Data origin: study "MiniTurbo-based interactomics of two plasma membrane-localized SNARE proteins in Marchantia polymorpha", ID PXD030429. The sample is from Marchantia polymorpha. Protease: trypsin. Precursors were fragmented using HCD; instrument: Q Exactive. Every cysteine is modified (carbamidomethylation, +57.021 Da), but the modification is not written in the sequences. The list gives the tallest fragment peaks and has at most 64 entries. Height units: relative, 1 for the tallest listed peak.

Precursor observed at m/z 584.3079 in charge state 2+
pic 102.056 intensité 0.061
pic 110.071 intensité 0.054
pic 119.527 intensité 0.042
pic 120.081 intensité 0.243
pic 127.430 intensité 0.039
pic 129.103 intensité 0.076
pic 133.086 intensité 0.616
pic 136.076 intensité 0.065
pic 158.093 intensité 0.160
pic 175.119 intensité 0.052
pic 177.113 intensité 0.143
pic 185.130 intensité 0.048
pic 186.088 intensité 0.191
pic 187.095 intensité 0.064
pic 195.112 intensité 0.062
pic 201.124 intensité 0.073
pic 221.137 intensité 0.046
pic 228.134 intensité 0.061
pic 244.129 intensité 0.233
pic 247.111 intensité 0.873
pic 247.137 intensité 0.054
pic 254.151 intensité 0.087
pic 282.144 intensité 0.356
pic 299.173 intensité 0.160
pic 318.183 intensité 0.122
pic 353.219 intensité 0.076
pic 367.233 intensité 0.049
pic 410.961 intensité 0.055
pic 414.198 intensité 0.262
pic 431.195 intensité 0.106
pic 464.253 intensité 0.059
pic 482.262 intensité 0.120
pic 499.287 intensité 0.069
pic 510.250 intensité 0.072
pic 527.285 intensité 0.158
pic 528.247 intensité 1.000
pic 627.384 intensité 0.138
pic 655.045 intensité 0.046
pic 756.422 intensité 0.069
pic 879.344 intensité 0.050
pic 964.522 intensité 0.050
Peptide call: NALDLLPPSPM 99%
Modified residues: none | Monoisotopic mass: 1166.6005 Da | Backbone bonds with an ion: 7 of 10 | Cleavage: one end was not made by the enzyme
Fragment assignments:
528.247 y_5
247.111 y_2
282.144 b_3-NH3
414.198 b_4
186.088 b_2
158.093 a_2
299.173 b_3
527.285 b_5
431.195 y_4
510.250 b_5-NH3
499.287 a_5
195.112 PP internal
964.522 y_9-H2O
185.130 AL internal